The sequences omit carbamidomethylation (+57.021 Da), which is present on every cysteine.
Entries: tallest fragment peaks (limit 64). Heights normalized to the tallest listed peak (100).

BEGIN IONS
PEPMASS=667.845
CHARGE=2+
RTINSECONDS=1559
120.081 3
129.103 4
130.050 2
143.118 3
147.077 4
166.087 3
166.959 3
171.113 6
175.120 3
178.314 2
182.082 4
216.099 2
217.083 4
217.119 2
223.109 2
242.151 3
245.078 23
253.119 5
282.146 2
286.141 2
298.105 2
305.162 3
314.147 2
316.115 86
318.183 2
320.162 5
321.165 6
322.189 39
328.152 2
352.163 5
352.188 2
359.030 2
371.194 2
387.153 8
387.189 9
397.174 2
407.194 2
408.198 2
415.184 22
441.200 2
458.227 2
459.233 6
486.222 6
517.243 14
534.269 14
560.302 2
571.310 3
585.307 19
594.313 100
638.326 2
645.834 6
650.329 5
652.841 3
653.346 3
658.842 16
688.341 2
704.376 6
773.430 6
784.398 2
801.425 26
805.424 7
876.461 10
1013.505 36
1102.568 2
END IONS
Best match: GASSRATGIPDRF
ID confidence: 0.99
Mods: none
Theoretical neutral mass: 1333.6739 Da
Intensity explained: 37%
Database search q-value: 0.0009
Protein: Immunoglobulin kappa variable 3-20 (IGKV3-20, P01619)
Protein positions: 71-83
Neutral mass: 1333.675 Da
Ion assignments: y2 at 322.189, b11 at 1013.505, b9 at 801.425, b12++ at 585.307, p-H2O++ at 658.842, y4 at 534.269, y4-NH3 at 517.243, y8 at 876.461, y7 at 805.424, a9 at 773.430, y6 at 704.376, b5 at 459.233, y2-NH3 at 305.162, y1 at 166.087, immonium F at 120.081, b9-NH3 at 784.398, b8 at 688.341, y10++ at 560.302, b3 at 216.099, y10-NH3 at 1102.568

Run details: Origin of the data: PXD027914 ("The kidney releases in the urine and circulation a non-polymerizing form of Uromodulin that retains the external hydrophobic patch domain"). Material from Homo sapiens was analysed. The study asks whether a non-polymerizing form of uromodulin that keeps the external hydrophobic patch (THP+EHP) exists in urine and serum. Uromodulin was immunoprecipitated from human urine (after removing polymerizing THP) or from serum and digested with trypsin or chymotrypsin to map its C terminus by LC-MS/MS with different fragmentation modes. Recorded for this sample: method: Orbitrap Fusion Lumos, chymotrypsin digest, EThcD. Enzyme used for proteolysis: chymotrypsin. Ions fragmented via HCD.